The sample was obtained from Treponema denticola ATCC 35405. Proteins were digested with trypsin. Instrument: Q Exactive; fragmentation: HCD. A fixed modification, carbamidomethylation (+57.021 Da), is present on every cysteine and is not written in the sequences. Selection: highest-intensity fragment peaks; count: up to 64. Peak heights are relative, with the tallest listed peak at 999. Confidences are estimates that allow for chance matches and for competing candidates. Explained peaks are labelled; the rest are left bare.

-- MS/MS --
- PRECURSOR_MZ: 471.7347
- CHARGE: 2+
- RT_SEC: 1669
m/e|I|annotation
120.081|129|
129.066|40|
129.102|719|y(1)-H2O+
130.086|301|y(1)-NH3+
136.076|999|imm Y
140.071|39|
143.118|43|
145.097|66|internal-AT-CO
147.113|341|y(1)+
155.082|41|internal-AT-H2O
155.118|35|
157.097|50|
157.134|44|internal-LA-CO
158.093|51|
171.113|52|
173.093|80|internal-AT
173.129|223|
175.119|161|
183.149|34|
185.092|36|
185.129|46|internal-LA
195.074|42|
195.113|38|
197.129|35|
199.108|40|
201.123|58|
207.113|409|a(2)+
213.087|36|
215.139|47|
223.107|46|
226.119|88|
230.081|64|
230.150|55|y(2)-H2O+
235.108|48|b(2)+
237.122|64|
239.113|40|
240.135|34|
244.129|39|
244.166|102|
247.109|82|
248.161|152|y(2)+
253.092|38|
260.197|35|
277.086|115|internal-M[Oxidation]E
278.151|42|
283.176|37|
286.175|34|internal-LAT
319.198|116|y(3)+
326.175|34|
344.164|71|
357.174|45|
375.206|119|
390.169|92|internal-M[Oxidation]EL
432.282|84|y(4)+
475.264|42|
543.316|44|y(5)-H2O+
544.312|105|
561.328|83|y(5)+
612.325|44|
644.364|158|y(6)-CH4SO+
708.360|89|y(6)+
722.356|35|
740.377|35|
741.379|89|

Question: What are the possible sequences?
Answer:
  AYM[Oxidation]ELATK - 99%

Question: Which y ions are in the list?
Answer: y1, y2, y3, y4, y5 and y6.

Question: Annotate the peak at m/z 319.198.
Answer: The annotation at m/z 319.198 is y(3)+, which stands for the last 3 residues (ATK), charge 1+.

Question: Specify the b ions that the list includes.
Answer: b2.

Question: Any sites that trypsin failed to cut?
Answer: No site was missed.